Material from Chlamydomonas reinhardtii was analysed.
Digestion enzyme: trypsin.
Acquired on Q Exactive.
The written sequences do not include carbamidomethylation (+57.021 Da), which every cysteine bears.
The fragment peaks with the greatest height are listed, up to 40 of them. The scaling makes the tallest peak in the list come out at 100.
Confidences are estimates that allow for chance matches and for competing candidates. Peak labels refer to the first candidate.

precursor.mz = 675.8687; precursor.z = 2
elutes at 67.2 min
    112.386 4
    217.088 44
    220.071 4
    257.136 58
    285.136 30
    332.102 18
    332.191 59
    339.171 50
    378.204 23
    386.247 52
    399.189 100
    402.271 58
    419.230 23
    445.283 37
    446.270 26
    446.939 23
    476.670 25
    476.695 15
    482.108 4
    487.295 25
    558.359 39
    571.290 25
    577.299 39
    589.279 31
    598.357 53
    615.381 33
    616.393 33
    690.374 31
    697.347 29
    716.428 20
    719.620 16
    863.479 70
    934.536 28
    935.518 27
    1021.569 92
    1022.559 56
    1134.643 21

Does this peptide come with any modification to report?
No, none.

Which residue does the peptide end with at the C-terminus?
Residue: lysine (K).

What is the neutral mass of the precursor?
1349.723 Da, obtained as 2 × (m/z − 1.00728).

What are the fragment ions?
b4-H2O at 399.19, y10 at 1021.57, y3 at 332.19, y6-NH3 at 598.36, y5 at 558.36, y4 at 445.28, y6 at 615.38, y9 at 934.54, int ISAF at 419.23, y11 at 1134.64, y7 at 716.43

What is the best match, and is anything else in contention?
DTISAFTGILQGK, confident

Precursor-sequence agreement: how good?
The error is +2.8 ppm, given a calculated m/z of 675.8668.

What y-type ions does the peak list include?
y3, y4, y5, y6, y7, y9, y10 and y11.

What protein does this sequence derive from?
ATP synthase subunit beta, mitochondrial (ATP2, P38482), residues 465 to 477.